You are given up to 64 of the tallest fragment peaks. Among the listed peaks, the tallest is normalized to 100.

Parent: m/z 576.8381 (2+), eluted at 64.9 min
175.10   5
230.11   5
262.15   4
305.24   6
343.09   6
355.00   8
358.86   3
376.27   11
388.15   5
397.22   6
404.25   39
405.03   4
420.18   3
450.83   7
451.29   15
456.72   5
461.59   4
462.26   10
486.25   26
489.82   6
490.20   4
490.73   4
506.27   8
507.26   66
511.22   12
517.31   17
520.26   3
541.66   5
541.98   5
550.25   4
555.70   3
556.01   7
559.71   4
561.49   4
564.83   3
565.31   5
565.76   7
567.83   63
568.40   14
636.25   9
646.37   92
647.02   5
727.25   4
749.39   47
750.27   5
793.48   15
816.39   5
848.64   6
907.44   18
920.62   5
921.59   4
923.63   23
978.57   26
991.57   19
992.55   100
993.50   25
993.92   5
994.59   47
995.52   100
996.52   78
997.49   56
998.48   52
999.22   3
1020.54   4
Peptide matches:
1) [+304.2071]-VIEFNAR: 0.99
Chemical formula: C46[13C]7H86N12[15N]2O14; Calculated mass: 1151.6623 Da; Error: -0.6 ppm; Share of listed intensity explained: 36%; Backbone bonds with an ion: 6 of 6; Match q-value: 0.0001; Source protein: Phosphoribosylamine--glycine ligase (purD, A0A291QBS9); Taxon: Streptomyces formicae; Order not fixed by the main ion series: none
Peak assignments:
| m/z | ion |
|---|---|
| 175.10 | y1 |
| 343.09 | y3-NH3 |
| 376.27 | a1 |
| 404.25 | b1 |
| 490.20 | y4-NH3 |
| 507.26 | y4 |
| 517.31 | b2 |
| 567.83 | p-H2O²⁺ |
| 636.25 | y5 |
| 646.37 | b3 |
| 749.39 | y6 |
| 750.27 | y6+i |
| 793.48 | b4 |
| 907.44 | b5 |
| 978.57 | b6 |

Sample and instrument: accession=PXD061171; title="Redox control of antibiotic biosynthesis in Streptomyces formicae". The sample was taken from Streptomyces formicae. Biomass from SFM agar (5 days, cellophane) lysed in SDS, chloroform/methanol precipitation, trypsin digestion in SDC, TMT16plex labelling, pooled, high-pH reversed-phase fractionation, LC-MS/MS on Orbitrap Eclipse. The proteins were cleaved with trypsin. Fragmentation: CID; instrument: Orbitrap Eclipse. Low-resolution MS/MS; allow 0.5 m/z on fragment masses.